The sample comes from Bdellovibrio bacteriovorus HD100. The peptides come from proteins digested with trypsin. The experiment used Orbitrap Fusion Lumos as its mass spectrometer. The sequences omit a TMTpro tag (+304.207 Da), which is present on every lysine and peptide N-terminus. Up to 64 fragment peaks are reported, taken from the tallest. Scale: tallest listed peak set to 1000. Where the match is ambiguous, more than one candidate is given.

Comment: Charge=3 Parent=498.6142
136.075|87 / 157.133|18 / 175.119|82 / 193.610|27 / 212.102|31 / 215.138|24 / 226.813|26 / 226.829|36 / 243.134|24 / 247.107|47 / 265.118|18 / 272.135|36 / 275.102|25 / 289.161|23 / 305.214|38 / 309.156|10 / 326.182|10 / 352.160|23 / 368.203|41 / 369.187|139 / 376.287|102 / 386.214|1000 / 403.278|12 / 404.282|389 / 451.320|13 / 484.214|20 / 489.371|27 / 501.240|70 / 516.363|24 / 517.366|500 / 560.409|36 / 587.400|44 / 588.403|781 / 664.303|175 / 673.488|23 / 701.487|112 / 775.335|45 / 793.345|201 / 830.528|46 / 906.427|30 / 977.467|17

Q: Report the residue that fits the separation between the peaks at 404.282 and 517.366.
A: The distance between the peaks is 113.084, which fits the residue mass of leucine or isoleucine (L/I), 113.084.

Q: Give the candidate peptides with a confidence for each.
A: VIAIEYDPNR (99%)

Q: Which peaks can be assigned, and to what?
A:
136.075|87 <Y immonium> / 157.133|18 <?> / 175.119|82 <y(1)> / 193.610|27 <y(3)^2+> / 212.102|31 <int PN> / 215.138|24 <int IE-CO> / 226.813|26 <?> / 226.829|36 <?> / 243.134|24 <int IE> / 247.107|47 <?> / 265.118|18 <?> / 272.135|36 <y(2)-NH3> / 275.102|25 <?> / 289.161|23 <y(2)> / 305.214|38 <tag ion> / 309.156|10 <?> / 326.182|10 <?> / 352.160|23 <?> / 368.203|41 <y(3)-H2O> / 369.187|139 <y(3)-NH3> / 376.287|102 <a(1)> / 386.214|1000 <y(3)> / 403.278|12 <?> / 404.282|389 <b(1)> / 451.320|13 <?> / 484.214|20 <y(4)-NH3> / 489.371|27 <a(2)> / 501.240|70 <y(4)> / 516.363|24 <?> / 517.366|500 <b(2)> / 560.409|36 <a(3)> / 587.400|44 <?> / 588.403|781 <b(3)> / 664.303|175 <y(5)> / 673.488|23 <a(4)> / 701.487|112 <b(4)> / 775.335|45 <y(6)-H2O> / 793.345|201 <y(6)> / 830.528|46 <b(5)> / 906.427|30 <y(7)> / 977.467|17 <y(8)>

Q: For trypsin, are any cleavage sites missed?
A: The peptide contains none.

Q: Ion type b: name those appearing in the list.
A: b1, b2, b3, b4 and b5.

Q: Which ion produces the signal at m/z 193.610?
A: The ion y(3)^2+ gives the peak at m/z 193.610; it corresponds to the last 3 residues (PNR), charge 2+.

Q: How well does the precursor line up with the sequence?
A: Referenced to the computed m/z of 498.6143, the error is -0.2 ppm.